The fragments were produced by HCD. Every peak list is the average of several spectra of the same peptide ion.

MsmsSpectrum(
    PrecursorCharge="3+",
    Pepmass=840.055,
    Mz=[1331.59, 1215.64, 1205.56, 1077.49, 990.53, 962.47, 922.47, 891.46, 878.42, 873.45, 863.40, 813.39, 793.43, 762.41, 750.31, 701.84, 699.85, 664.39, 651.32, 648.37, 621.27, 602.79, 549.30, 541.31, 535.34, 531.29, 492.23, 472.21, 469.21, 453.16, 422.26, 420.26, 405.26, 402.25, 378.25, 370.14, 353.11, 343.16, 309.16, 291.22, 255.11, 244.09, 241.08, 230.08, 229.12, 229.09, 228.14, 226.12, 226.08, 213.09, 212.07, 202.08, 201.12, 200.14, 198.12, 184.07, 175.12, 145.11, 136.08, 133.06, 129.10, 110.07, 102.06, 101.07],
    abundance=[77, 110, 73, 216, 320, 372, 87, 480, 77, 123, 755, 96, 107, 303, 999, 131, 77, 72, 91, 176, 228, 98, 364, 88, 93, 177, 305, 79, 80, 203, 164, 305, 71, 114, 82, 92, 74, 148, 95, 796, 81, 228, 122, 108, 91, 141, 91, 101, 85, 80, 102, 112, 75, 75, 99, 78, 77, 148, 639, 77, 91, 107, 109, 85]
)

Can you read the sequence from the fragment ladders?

The neutral mass of the precursor (m/z 840.055, 3+) is 2517.143 Da.

With water plus a proton (19.018) as the starting point, the y ladder from the C-terminus reads:
y1 291.22: +272.20 = K(+144.10)
y2 420.26: +129.04 = E
y3 549.30: +129.04 = E
y4 648.37: +99.07 = V
y5 762.41: +114.04 = N
y6 891.46: +129.05 = E
y7 990.53: +99.07 = V
What is left from the last y ion to MH+: 1527.62 = an open gap

Beginning at a proton (1.007), read the b ions from the N-terminus:
b ion 492.23: +491.22 = an open gap
b ion 621.27: +129.04 = E
b ion 750.31: +129.04 = E
b ion 863.40: +113.09 = L/I
b ion 962.47: +99.07 = V
b ion 1077.49: +115.02 = D
b ion 1205.56: +128.07 = Q

Across the two ladders, b 1205.56 to the complement of y 990.53: 323.07 = an open gap

Result: [491.22 Da]EELVDQ[323.07 Da]VENVEEK[+144.1021], incomplete where a mass is shown. Any L could be I.

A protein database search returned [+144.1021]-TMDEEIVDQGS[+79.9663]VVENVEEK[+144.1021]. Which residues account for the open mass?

491.22 Da is [+144.1021]-TMD, whose residues add up to 491.217.
323.07 Da is GS[+79.9663]V, whose residues add up to 323.088.
Peptide mass: 2517.144 Da (calculated).

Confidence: near certain, 99%
Assigned peaks: 291.22 [y(1)], 420.26 [y(2)], 549.30 [y(3)], 648.37 [y(4)], 762.41 [y(5)], 891.46 [y(6)], 990.53 [y(7)], 492.23 [b(3)], 621.27 [b(4)], 750.31 [b(5)], 863.40 [b(6)], 962.47 [b(7)], 1077.49 [b(8)], 1205.56 [b(9)], 402.25 [y(2)-H2O], 531.29 [y(3)-H2O], 873.45 [y(6)-H2O], 1215.64 [y(10)-H3PO4], 1331.59 [b(11)-H3PO4], 201.12 [internal-VE-CO], 229.12 [internal-VE], 244.09 [internal-DQ], 343.16 [internal-VDQ], 472.21 [internal-ENVE], 101.07 [immonium Q], 102.06 [immonium E], 145.11 [whole tag]